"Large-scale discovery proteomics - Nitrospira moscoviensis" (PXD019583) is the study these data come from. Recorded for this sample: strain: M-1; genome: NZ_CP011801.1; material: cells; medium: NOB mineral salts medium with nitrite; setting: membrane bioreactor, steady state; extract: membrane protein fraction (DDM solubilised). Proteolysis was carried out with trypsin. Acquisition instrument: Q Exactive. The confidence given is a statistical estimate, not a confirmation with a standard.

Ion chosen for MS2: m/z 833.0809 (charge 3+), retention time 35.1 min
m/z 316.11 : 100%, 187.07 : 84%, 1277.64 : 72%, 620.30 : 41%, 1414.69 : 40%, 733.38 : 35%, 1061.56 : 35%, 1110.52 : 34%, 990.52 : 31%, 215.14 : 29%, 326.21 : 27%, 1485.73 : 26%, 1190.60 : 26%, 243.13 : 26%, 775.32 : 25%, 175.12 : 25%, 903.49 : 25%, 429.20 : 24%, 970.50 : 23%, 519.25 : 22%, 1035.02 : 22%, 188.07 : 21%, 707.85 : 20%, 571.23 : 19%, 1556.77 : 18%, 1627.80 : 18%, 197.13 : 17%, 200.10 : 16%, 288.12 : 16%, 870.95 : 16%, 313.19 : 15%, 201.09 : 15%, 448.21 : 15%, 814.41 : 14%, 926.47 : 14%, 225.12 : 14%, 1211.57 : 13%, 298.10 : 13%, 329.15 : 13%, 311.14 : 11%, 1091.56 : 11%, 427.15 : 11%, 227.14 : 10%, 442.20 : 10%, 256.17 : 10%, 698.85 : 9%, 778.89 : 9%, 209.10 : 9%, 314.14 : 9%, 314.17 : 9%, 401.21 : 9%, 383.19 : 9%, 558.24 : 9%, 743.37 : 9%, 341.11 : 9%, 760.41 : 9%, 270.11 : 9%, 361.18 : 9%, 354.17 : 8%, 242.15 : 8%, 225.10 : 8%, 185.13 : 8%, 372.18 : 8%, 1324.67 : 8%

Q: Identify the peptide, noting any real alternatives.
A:
* N[Deamidated]AELEAQLAAAHSEASGLLTASGER (0.95)

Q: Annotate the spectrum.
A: 175.12 = y(1), 185.13 = internal-LA, 187.07 = b(2), 197.13 = internal-LT-H2O, 200.10 = internal-AQ, 201.09 = internal-AE, 209.10 = internal-AH, 215.14 = internal-LT, 225.10 = internal-HS, 225.12 = internal-EL-H2O, 242.15 = internal-QL, 243.13 = internal-EL, 256.17 = internal-LAA, 288.12 = a(3), 298.10 = b(3)-H2O, 311.14 = internal-EAQ-H2O, 313.19 = internal-AQL, 314.17 = internal-AEL, 316.11 = b(3), 329.15 = internal-EAQ, 361.18 = y(3), 372.18 = internal-ELE, 401.21 = a(4), 429.20 = b(4), 448.21 = y(4), 519.25 = y(5), 558.24 = b(5), 620.30 = y(6), 698.85 = y(14)-H2O++, 707.85 = y(14)++, 733.38 = y(7), 743.37 = y(15)++, 778.89 = y(16)++, 814.41 = y(17)++, 870.95 = y(18)++, 903.49 = y(9), 926.47 = y(19)-NH3++, 970.50 = y(20)++, 990.52 = y(10), 1035.02 = y(21)++, 1061.56 = y(11), 1091.56 = y(22)++, 1190.60 = y(12), 1277.64 = y(13), 1414.69 = y(14), 1485.73 = y(15), 1556.77 = y(16), 1627.80 = y(17)

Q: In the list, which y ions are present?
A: y1, y3, y4, y5, y6, y7, y9, y10, y11, y12, y13, y14, y15, y16, y17, y18, y20, y21 and y22.

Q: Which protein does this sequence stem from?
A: Putative Outer membrane protein, OmpA/MotB family (NITMOv2_0198, A0A0K2G6R5), residues 172 to 196.

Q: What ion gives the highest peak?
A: The peak at m/z 316.11 belongs to b(3), i.e. the first 3 residues (NAE), charge 1+.